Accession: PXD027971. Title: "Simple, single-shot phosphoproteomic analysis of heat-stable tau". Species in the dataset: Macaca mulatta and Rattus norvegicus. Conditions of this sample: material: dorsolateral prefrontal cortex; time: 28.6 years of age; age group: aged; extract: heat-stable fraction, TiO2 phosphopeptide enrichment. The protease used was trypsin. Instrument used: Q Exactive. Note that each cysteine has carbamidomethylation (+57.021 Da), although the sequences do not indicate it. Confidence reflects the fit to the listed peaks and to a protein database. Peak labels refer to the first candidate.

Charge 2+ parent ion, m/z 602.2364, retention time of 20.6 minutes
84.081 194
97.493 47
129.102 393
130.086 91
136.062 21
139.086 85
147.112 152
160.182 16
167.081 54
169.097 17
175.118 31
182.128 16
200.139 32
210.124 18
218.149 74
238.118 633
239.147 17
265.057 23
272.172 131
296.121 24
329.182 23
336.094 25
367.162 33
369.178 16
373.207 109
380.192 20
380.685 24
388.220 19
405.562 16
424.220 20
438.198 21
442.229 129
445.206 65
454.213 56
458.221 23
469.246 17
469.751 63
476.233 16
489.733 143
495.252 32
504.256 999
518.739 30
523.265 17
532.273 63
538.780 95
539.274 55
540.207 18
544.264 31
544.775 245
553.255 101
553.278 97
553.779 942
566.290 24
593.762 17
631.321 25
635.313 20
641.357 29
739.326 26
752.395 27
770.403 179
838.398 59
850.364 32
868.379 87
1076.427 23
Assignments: 147.112 = y1 +K, 373.207 = y3 +PE, 540.207 = y4 +S(ph), 868.379 = y7 +EAK, 518.739 = y9++ +PA, 265.057 = b2 +S(ph)P, 336.094 = b3 +A, 129.102 = y1-H2O, 130.086 = y1-NH3, 442.229 = y4-H3PO4, 641.357 = y6-H3PO4, 770.403 = y7-H3PO4, 850.364 = y7-H2O, 469.751 = y9-H3PO4++, 167.081 = b2-H3PO4, 238.118 = b3-H3PO4, 367.162 = b4-H3PO4, 438.198 = b5-H3PO4, 566.290 = b6-H3PO4, 329.182 = internal-EAK, 369.178 = internal-PAEA, 84.081 = immonium K-NH3
Candidate: S(ph)PAEAKS(ph)PEK
Estimated confidence: confident, 99%
Modifications: phosphorylation on S1 and phosphorylation on S7 | Monoisotopic mass: 1202.4622 Da | Explained intensity: 38% | Bonds covered: 6 of 9 | Neutral mass: 1202.458 Da | Order taken from the database: E4-K6, P8-E9